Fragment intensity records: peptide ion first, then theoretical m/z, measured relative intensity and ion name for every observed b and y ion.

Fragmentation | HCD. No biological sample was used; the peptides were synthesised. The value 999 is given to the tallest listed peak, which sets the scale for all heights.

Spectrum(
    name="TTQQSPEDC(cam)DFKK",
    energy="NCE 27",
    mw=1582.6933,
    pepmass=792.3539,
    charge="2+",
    mz=[1381.605,1309.500,1253.547,1125.488,1038.456,941.403,887.374,812.361,772.347,741.830,697.334,691.306,627.277,546.252,519.732,459.220,422.276,331.161,275.208,203.103,147.113],
    y=[50,32,242,699,999,40,57,83,30,156,164,332,33,247,43,190,123,87,59,73,73],
    ion=["y11+","b11+","y10+","y9+","y8+","y7+","b8+","y6+","b7+","y12++","y5+","y11++","y10++","b5+","y8++","b4+","y3+","b3+","y2+","b2+","y1+"]
)

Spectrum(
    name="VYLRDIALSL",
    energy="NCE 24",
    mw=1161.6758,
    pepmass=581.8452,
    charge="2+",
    mz=[1063.615,1031.588,944.556,900.551,831.472,787.467,760.435,532.324,532.311,516.298,472.782,416.240,403.255,332.218,263.139,219.134,132.102],
    y=[23,198,999,102,368,20,101,10,10,154,93,36,22,72,50,724,101],
    ion=["y9+","b9+","b8+","y8+","b7+","y7+","b6+","b4+","y9++","b9++","b8++","b7++","y4+","y3+","b2+","y2+","y1+"]
)

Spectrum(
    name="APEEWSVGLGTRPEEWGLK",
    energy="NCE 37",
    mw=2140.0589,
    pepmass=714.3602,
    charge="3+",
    mz=[1528.812,1441.780,1342.711,1285.690,1172.606,1026.489,986.992,922.471,858.436,857.949,764.910,721.394,671.859,632.340,503.298,427.182,317.218,298.140,260.197,169.097,159.113,147.113],
    y=[257,158,554,119,340,265,159,200,711,394,556,179,408,80,376,290,344,254,291,638,159,999],
    ion=["y14+","y13+","y12+","y11+","y10+","b10+","y17++","y16++","y7+","y15++","y14++","y13++","y12++","y5+","y4+","b4+","y3+","b3+","y2+","b2+","y3++","y1+"]
)

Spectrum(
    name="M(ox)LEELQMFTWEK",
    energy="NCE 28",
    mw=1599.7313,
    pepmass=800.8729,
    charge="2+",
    mz=[1211.577,1139.511,1082.534,1038.464,969.450,891.395,841.391,760.355,710.351,632.296,563.282,519.212,462.235,390.169,276.155,261.127,147.113],
    y=[739,20,576,25,753,84,576,235,467,178,504,433,356,719,217,959,999],
    ion=["y9+","b9+","y8+","b8+","y7+","b7+","y6+","b6+","y5+","b5+","y4+","b4+","y3+","b3+","y2+","b2+","y1+"]
)

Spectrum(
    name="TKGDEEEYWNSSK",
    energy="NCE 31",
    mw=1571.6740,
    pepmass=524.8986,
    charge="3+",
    mz=[952.389,913.405,789.326,784.362,736.320,670.276,660.284,621.299,586.249,531.241,435.220,402.198,395.167,392.685,330.645,321.177,311.153,287.171,266.124,234.145,230.150,147.113],
    y=[137,141,456,579,18,17,310,999,12,193,659,117,32,148,52,280,66,11,20,123,131,92],
    ion=["b8+","y7+","b7+","y6+","y12++","b11++","b6+","y5+","y9++","b5+","y4+","b4+","b7++","y6++","b6++","y3+","y5++","b3+","b5++","y2+","b2+","y1+"]
)

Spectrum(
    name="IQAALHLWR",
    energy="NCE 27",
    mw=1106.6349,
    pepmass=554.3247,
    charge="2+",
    mz=[994.558,933.531,866.500,795.462,747.451,724.425,634.367,611.341,497.783,497.308,474.282,433.753,398.235,384.224,362.716,361.198,313.187,306.174,242.150,175.119],
    y=[75,19,999,246,39,185,47,270,254,25,104,208,38,102,17,96,164,27,409,53],
    ion=["y8+","b8+","y7+","y6+","b7+","y5+","b6+","y4+","y8++","b5+","y3+","y7++","y6++","b4+","y5++","y2+","b3+","y4++","b2+","y1+"]
)

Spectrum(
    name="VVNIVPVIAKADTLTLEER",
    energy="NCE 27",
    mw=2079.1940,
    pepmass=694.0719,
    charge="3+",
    mz=[1555.869,1458.816,1359.748,1246.664,1175.627,1047.532,991.070,976.495,941.536,884.514,861.468,827.972,778.438,760.420,729.912,680.378,647.336,623.836,588.317,546.288,525.340,433.204,426.271,313.187,304.162,199.144,175.119],
    y=[86,6,27,59,55,103,36,54,519,106,33,398,999,17,16,45,32,15,7,12,58,10,209,222,26,179,25],
    ion=["y14+","y13+","y12+","y11+","y10+","y9+","y18++","y8+","y17++","y16++","y7+","y15++","y14++","y6+","y13++","y12++","y5+","y11++","y10++","y4+","b5+","y3+","b4+","b3+","y2+","b2+","y1+"]
)

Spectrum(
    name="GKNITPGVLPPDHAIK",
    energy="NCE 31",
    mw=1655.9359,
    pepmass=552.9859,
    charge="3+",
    mz=[1143.652,1046.599,890.509,880.525,777.425,767.441,680.373,668.373,583.320,572.330,514.298,468.293,445.758,413.251,389.216,384.224,340.690,334.690,331.234,300.167,260.197,186.124,147.113],
    y=[22,7,65,103,999,420,281,134,29,7,48,86,7,38,542,62,22,9,8,6,6,40,30],
    ion=["y11+","y10+","y8+","b9+","y7+","b8+","y6+","b7+","y5+","y11++","b5+","y4+","y8++","b4+","y7++","b8++","y6++","b7++","y3+","b3+","y2+","b2+","y1+"]
)

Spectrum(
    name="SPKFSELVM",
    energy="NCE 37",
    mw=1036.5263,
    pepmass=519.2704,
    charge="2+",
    mz=[888.483,789.414,676.330,547.287,460.255,338.669,313.187,249.127,185.092,150.058],
    y=[183,572,423,56,125,18,84,185,58,999],
    ion=["b8+","b7+","b6+","b5+","b4+","b6++","b3+","y2+","b2+","y1+"]
)

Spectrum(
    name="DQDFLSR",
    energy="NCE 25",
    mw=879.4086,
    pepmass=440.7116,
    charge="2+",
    mz=[637.330,522.303,506.188,383.198,375.235,359.120,262.151,261.655,244.093,175.119],
    y=[999,345,20,16,247,132,263,16,315,54],
    ion=["y5+","y4+","b4+","y6++","y3+","b3+","y2+","y4++","b2+","y1+"]
)

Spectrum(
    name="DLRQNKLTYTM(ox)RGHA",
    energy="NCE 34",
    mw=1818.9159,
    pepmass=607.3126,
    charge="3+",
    mz=[952.431,868.500,851.383,797.412,755.416,718.359,688.320,627.321,587.272,566.809,533.261,513.278,485.277,476.719,440.236,434.754,385.219,378.212,344.663,284.135,229.118],
    y=[487,150,413,103,929,125,491,582,178,75,73,211,476,122,93,999,173,126,64,83,214],
    ion=["y8+","b7+","y7+","b13++","b6+","y12++","y6+","b5+","y5+","b9++","y9++","b4+","b8++","y8++","y4+","b7++","b3+","b6++","y6++","y3+","b2+"]
)